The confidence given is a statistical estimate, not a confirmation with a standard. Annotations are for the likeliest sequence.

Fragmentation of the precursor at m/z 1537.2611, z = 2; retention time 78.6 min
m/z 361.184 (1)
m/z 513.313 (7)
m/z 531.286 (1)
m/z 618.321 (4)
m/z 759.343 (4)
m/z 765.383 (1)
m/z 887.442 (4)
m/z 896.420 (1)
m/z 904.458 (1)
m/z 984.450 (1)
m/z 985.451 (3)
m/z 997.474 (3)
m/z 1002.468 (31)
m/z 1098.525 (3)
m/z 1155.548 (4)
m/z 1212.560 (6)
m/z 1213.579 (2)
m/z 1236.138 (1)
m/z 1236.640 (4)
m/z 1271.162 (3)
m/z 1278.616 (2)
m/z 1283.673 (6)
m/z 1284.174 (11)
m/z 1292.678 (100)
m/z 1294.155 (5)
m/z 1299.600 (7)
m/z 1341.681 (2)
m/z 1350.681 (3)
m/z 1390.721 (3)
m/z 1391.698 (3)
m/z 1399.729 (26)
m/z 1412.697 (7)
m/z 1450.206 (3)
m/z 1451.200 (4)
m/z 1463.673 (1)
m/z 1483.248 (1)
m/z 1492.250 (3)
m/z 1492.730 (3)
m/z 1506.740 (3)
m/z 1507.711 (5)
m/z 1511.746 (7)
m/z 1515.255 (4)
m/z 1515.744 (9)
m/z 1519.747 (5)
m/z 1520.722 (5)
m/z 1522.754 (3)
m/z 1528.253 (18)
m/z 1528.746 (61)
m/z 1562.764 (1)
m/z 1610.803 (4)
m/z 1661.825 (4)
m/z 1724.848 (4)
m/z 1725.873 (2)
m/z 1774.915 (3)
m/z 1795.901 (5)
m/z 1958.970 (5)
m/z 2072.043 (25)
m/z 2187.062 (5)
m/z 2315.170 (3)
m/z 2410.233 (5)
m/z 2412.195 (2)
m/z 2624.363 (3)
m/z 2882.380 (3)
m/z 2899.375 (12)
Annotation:
y3 +ADR: 361.184
y5 +GI: 531.286
y6 +S: 618.321
y7 +F: 765.383
y8 +M: 896.420
y9 +T: 997.474
y10 +T: 1098.525
y11 +G: 1155.548
y12 +G: 1212.560
y13 +S: 1299.600
y14 +L: 1412.697
y15 +V: 1511.746
y16 +V: 1610.803
y17 +N: 1724.848
y18 +A: 1795.901
y19 +Y: 1958.970
y20 +L: 2072.043
y21 +D: 2187.062
y22 +K: 2315.170
y23++ +R: 1236.138
y24++ +I: 1292.678
y26++ +VD: 1399.729
b6: 759.343
b7 +K: 887.442
b8 +D: 1002.468
b10 +LY: 1278.616
b12 +AN: 1463.673
b13 +V: 1562.764
b14 +V: 1661.825
b15 +L: 1774.915
b27: 2899.375
b27++: 1450.206
y24-H2O++: 1283.673
y24-NH3++: 1284.174
y25-NH3++: 1341.681
y26-H2O++: 1390.721
b8-H2O: 984.450
b8-NH3: 985.451
b27-NH3: 2882.380
p-H2O++: 1528.253
p-NH3++: 1528.746
internal DIRK: 513.313
Putative peptide: C[Carbamidomethyl]DVDIRKDLYANVVLSGGTTMFSGIADR (99%)
Mods: carbamidomethylation on C1; Intensity explained: 84%; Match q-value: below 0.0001; Protein: Actin (DPMN_090958, A0A9D4QYS5); Position in protein: 286-313; Stretches of unproven order: C1-D2, V3-D4, G24-I25, A26-D27

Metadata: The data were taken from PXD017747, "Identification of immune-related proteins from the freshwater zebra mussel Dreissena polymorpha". The sample was taken from Dreissena polymorpha. The protein sample was treated with trypsin for digestion. Which instrument? Q Exactive HF.